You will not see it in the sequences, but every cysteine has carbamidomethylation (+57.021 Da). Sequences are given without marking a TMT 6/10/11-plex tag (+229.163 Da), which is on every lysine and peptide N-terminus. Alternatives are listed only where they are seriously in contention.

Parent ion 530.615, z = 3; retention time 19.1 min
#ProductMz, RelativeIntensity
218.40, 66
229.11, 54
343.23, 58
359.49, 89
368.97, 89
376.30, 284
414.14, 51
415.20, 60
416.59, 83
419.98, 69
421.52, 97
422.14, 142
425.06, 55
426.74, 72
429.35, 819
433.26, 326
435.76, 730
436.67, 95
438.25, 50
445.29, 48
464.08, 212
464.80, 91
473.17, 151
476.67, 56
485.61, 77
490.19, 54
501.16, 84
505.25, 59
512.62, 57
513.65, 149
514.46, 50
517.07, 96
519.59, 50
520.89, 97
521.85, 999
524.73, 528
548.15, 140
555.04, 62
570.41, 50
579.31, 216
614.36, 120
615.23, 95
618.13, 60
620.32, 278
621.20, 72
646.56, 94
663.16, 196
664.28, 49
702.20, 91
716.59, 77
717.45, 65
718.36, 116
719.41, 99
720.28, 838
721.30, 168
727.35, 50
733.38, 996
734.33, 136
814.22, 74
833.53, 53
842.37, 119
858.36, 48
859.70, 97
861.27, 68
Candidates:
  ENFLHGDDGK (prob. 99%)
Formula: C64[13C]8H110N16[15N]2O22
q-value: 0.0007
Source protein: Granule associated Rac and RHOG effector protein 1 (GARRE1, O15063)
Position in protein: 624-633
Protein's organism: Homo sapiens
Order taken from the database: E1-N2
Identified fragments: y1 = 376.30 | y2-18 = 415.20 | y6^2 = 429.35 | y2 = 433.26 | b5^2 = 435.76 | a2 = 445.29 | b6^2 = 464.08 | b2 = 473.17 | y7^2 = 485.61 | b7^2 = 521.85 | precursor-18^3 = 524.73 | y3 = 548.15 | b8^2 = 579.31 | b3 = 620.32 | b3 isotope = 621.20 | y4 = 663.16 | y4 isotope = 664.28 | y5 = 720.28 | y5 isotope = 721.30 | b4 = 733.38 | b4 isotope = 734.33

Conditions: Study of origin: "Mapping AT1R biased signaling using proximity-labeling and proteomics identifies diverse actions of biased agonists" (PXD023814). The analysed material came from Homo sapiens. Sample conditions: material: cells (streptavidin-enriched proximity-labeled proteins); genotype: doxycycline-inducible AT1R-APEX overexpression; extract: biotin-streptavidin enrichment; method: TMT multiplexed labeling, Orbitrap. The sample was digested using trypsin. Tandem mass spectra were obtained by CID. Fragment masses are of low resolution, good to about 0.5 m/z.